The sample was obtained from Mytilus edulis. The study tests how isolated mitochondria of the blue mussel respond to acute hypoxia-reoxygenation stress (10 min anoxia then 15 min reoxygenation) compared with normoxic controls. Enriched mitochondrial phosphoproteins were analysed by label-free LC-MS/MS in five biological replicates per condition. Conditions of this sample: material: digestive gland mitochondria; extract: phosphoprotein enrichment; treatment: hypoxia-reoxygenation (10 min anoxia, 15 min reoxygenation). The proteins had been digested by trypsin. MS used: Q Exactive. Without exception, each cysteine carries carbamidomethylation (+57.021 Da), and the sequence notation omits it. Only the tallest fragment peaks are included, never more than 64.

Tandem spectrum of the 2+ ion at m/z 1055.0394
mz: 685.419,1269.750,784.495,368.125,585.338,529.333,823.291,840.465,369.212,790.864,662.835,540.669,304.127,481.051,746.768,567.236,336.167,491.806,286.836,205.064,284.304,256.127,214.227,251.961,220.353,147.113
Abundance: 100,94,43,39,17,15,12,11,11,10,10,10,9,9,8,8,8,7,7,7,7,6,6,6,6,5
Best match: M[Oxidation]GYAGNTEPQFIVPSAIAVK
Estimated confidence: 90%
Molecular formula: C95H149N23O29S
Error: +1.4 ppm
Intensity explained: 73%
Backbone bonds with an ion: 6 of 19
Source protein: THBS2S (MEDL_64425, A0A8S3VH63)
Residues: 26-45
Taxon: Mytilus edulis
Order not shown by the fragments: M1-G2, A4-E8, P9-I12, P14-V19
Labelled peaks: 147.113 -> y1, 685.419 -> y7, 784.495 -> y8, 1269.750 -> y12, 205.064 -> b2, 368.125 -> b3, 304.127 -> b3-CH4SO, 823.291 -> b8-NH3, 256.127 -> PSA internal, 369.212 -> PSAI internal, 585.338 -> PQFIV internal